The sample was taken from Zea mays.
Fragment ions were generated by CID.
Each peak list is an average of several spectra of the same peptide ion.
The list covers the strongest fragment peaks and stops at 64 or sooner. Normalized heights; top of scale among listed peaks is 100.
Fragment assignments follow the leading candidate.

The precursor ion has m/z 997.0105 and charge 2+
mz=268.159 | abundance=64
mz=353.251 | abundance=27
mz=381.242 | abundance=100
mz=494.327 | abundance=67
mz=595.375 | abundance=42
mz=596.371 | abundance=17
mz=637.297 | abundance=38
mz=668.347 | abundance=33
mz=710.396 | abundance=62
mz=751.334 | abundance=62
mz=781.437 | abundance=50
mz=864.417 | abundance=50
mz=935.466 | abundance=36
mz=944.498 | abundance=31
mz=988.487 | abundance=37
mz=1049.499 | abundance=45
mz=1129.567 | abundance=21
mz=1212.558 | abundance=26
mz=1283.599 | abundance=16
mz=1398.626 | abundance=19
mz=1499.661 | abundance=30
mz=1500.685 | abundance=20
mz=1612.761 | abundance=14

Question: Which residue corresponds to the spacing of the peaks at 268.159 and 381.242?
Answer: Gap 113.083: leucine or isoleucine (L/I), residue mass 113.084.

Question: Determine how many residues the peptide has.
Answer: Length: 18 residues.

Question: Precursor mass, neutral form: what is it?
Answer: The m/z less the proton mass (1.00728), all multiplied by 2, is 1992.006 Da.

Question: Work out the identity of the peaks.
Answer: 637.30 (y5), 751.33 (y6), 864.42 (y7), 935.47 (y8), 1049.50 (y9), 1212.56 (y10), 1283.60 (y11), 1398.63 (y12), 1499.66 (y13), 1612.76 (y14), 268.16 (b3), 381.24 (b4), 494.33 (b5), 595.38 (b6), 710.40 (b7), 781.44 (b8), 944.50 (b9), 1129.57 (b11), 353.25 (a4), 988.49 (parent-17(2+)), 596.37 (b6 isotope), 1500.69 (y13 isotope)

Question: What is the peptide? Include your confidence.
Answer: PAVLITDAYNALNNQGYR 0.99

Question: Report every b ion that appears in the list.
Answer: b3, b4, b5, b6, b7, b8, b9 and b11.

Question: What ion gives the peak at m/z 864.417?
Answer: The peak at m/z 864.417 belongs to y7, i.e. the last 7 residues (LNNQGYR), charge 1+.